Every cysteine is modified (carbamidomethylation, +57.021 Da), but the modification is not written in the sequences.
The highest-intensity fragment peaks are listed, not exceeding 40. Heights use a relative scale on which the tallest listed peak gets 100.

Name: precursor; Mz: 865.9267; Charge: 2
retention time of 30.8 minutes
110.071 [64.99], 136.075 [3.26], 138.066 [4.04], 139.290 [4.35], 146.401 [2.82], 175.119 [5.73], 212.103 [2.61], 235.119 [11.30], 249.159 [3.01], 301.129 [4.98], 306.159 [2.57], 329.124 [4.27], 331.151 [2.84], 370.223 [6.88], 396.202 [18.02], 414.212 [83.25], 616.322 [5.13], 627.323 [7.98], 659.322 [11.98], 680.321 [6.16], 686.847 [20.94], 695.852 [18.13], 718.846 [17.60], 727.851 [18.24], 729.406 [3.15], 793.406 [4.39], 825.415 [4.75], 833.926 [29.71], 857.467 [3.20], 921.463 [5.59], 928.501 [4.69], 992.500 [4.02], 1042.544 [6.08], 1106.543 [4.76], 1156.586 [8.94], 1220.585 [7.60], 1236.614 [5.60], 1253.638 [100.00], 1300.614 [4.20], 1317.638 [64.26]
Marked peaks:
y1 175.12
y2 306.16
y6 680.32
y7 793.41
y8 921.46
y9 992.50
y10 1106.54
y11 1220.59
y12 1317.64
y12 2+ 659.32
y13 2+ 727.85
b3 414.21
y6-CH4SO 616.32
y7-CH4SO 729.41
y8-CH4SO 857.47
y9-CH4SO 928.50
y10-CH4SO 1042.54
y11-CH4SO 1156.59
y12-CH4SO 1253.64
y12-NH3 1300.61
y12-CH4SO 2+ 627.32
y13-CH4SO 2+ 695.85
b3-H2O 396.20
a2 249.16
prec-CH4SO 2+ 833.93
internal PN 212.10
internal HP 235.12
internal YH 301.13
imm H 110.07
imm Y 136.08
First choice: LYHPNNAQLGM(ox)AVMR [very likely, 95%]
Modified residues: oxidation on M11; Matched intensity: 87%; Backbone bonds with an ion: 10 of 14; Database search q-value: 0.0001; From protein: Histone-lysine N-methyltransferase SMYD1 (SMYD1, Q8NB12); Location: 384-398; Measured neutral mass: 1729.839 Da; Residues whose order the peaks leave open: L1-Y2, G10-V13

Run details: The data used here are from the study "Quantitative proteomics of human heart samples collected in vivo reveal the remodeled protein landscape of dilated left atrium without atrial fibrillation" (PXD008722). The sample was taken from Homo sapiens. Recorded for this sample: material: right atrium biopsy; clinical group: mitral valve regurgitation; fraction: 2. The proteins were cleaved with trypsin. Setup: Q Exactive, HCD.